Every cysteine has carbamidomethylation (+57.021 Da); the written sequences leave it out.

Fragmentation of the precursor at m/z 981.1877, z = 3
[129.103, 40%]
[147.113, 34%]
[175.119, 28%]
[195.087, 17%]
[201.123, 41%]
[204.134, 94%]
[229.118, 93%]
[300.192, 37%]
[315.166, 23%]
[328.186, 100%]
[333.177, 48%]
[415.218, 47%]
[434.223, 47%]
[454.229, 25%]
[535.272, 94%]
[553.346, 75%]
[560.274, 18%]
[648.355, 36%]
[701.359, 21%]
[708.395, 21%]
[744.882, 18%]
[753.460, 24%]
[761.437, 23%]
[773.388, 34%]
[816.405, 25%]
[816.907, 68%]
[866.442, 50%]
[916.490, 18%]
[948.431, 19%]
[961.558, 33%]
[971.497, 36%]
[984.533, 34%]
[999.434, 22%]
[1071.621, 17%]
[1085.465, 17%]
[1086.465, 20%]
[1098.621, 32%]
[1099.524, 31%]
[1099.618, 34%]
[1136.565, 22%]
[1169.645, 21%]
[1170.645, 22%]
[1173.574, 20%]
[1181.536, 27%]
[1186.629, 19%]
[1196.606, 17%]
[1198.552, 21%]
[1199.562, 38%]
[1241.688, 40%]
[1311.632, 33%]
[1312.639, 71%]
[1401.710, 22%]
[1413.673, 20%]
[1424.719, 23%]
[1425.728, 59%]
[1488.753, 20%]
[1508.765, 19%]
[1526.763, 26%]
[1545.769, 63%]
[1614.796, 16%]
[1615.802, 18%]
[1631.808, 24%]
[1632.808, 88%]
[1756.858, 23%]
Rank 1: (ac)-GCLAGVRVRTVVSGSCAAHSLLITTEGK - high
Modified residues: acetylation on the N-terminus
Formula: C123H213N39O40S2
Error: +4.7 ppm
Matched intensity: 31%
Bond coverage: 11 of 27
Protein's organism: Homo sapiens
Precursor neutral mass: 2940.541 Da
Residues whose order the peaks leave open: G1-V12, S13-A17, S20-L21
Fragment assignments: 535.27 = y5; 204.13 = y2; 333.18 = y3; 434.22 = y4; 129.10 = y1-H2O; 300.19 = int. TVV; 648.36 = y6; 147.11 = y1; 1099.62 = y10 iso1; 961.56 = y9; 1098.62 = y10; 1526.76 = y15-H2O; 816.41 = y16^2; 1631.81 = y16; 315.17 = y3-H2O; 761.44 = y7; 1170.65 = y11 iso1; 1169.65 = y11

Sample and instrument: Taxonomy: Homo sapiens. The sample: clinical group: histologically normal; time: fetal; material: gut; extract: basic reversed-phase peptide fractionation; method: basic reversed-phase fractionation, LTQ Orbitrap Elite; fraction: 23. Spectra were acquired by HCD fragmentation.